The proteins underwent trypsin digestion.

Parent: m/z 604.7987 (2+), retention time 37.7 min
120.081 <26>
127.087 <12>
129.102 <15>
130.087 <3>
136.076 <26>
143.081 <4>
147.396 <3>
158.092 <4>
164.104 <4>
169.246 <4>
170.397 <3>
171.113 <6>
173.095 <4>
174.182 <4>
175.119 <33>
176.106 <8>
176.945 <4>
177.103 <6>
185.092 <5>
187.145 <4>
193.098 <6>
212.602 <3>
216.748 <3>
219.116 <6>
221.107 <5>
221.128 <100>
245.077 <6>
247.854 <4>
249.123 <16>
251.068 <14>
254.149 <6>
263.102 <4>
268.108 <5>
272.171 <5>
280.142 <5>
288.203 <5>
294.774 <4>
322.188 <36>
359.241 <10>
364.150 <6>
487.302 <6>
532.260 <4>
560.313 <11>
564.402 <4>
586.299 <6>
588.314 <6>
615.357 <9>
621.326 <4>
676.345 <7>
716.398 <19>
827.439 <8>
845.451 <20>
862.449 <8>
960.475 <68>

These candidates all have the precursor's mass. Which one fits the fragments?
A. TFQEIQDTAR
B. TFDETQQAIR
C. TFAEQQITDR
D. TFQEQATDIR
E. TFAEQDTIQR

Option B. Matches (b and y ions) = 3 for A, 9 for B, 3 for C, 4 for D and 3 for E.

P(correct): 99%
Fragment ions: 175.119 (y1), 288.203 (y2), 359.241 (y3), 487.302 (y4), 615.357 (y5), 845.451 (y7), 960.475 (y8), 249.123 (b2), 364.150 (b3), 158.092 (y1-NH3), 827.439 (y7-H2O), 221.128 (a2), 245.077 (int DE), 263.102 (int FD), 120.081 (immonium F)